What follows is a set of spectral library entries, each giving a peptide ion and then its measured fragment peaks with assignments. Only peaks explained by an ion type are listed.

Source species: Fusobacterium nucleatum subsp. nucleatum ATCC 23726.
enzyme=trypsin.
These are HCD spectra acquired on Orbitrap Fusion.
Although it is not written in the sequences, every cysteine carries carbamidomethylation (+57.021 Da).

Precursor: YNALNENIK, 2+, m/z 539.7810
129.102 -- 2477 (y1-H2O)
130.086 -- 882 (y1-NH3)
136.076 -- 9999 (imm(Y))
147.113 -- 1803 (y1)
250.119 -- 532 (a2)
260.197 -- 560 (y2)
261.088 -- 1230 (b2-NH3)
278.114 -- 2895 (b2)
299.172 -- 402 (int NAL)
332.125 -- 377 (b3-NH3)
349.151 -- 835 (b3)
357.178 -- 386 (int LNE)
357.214 -- 462 (y3-NH3)
358.137 -- 1304 (int NEN)
374.241 -- 972 (y3)
471.221 -- 629 (int LNEN)
485.273 -- 403 (y4-H2O)
503.284 -- 653 (y4)
600.301 -- 440 (y5-NH3)
617.327 -- 1971 (y5)
730.411 -- 1026 (y6)
801.449 -- 1576 (y7)
915.492 -- 633 (y8)
Confidence: 99%

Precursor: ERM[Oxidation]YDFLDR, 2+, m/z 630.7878
120.081 -- 646 (imm(F))
136.076 -- 688 (imm(Y))
158.093 -- 586 (y1-NH3)
175.119 -- 5107 (y1)
269.125 -- 1138 (b2-NH3)
273.120 -- 792 (y2-NH3)
550.300 -- 3593 (y4)
598.790 -- 9999 (p-CH4SO²⁺)
647.280 -- 3093 (b5-CH4SO)
665.327 -- 1069 (y5)
711.279 -- 619 (b5)
794.349 -- 576 (b6-CH4SO)
828.391 -- 928 (y6)
911.427 -- 1705 (y7-CH4SO)
1022.460 -- 1520 (b8-CH4SO)
Confidence: 99%

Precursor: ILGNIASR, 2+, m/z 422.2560
112.087 -- 429 (imm(R-NH3))
158.093 -- 1009 (y1-NH3)
159.077 -- 305 (int AS)
172.072 -- 1214 (int GN)
175.119 -- 3305 (y1)
199.181 -- 5117 (a2)
200.140 -- 1124 (int NI-CO)
227.176 -- 715 (b2)
228.135 -- 355 (int NI)
245.125 -- 464 (y2-NH3)
262.152 -- 593 (y2)
285.156 -- 2676 (int LGN)
316.163 -- 861 (y3-NH3)
333.189 -- 1560 (y3)
356.194 -- 684 (int GNIA)
446.273 -- 960 (y4)
543.289 -- 331 (y5-NH3)
560.316 -- 759 (y5)
599.327 -- 488 (y6-H2O)
600.315 -- 647 (y6-NH3)
617.338 -- 9999 (y6)
730.422 -- 4043 (y7)
Confidence: 99%